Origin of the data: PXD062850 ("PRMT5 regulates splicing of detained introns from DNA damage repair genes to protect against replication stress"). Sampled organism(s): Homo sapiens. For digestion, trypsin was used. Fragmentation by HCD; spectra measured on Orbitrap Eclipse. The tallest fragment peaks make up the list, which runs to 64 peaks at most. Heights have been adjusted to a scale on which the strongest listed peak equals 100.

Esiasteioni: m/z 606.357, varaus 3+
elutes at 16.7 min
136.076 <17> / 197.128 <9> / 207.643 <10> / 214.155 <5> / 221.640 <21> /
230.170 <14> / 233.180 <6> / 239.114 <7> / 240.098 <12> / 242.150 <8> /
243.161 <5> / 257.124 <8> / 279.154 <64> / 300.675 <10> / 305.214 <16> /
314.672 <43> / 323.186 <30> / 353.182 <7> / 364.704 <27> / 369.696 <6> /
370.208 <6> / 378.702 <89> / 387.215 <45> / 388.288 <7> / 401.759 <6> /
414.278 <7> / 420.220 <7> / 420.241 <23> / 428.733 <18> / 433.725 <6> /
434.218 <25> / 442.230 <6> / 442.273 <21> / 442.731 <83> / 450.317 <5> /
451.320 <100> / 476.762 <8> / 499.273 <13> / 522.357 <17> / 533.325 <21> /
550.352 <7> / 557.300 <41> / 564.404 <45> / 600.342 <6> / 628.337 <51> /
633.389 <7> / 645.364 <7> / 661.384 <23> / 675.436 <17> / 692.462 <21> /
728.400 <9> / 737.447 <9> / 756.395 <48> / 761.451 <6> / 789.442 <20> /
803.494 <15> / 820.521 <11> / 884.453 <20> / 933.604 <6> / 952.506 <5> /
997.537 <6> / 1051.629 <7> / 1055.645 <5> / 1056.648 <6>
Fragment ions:
ion	m/z
internal QL-CO	214.155
b1²⁺	221.640
internal QL	242.150
internal QQ	257.124
b2²⁺	279.154
whole tag	305.214
b3²⁺	314.672
b4-H2O²⁺	369.696
internal QQL	370.208
b4²⁺	378.702
a1	414.278
b5-H2O²⁺	433.725
b5-NH3²⁺	434.218
b1	442.273
b5²⁺	442.731
y1	451.320
b6²⁺	499.273
b2	557.300
y2	564.404
b3	628.337
y3-NH3	675.436
y3	692.462
a4	728.400
b4	756.395
y4-NH3	803.494
y4	820.521
b5	884.453
y5	933.604
b6	997.537
Leading candidate: [+304.2071]-HDAQQLQQLK[+304.2071]
Probability correct: 99%
Modifications: a TMTpro tag on the N-terminus and a TMTpro tag on K10 | Elemental formula: C67[13C]14H135N19[15N]4O23 | Intensity explained: 66% | Cleavages seen: 9 of 9 | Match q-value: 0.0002 | Source protein: Retinitis pigmentosa 9 protein (RP9, Q8TA86) | Residues: 37-46 | Measured neutral mass: 1816.049 Da | Stretches of unproven order: none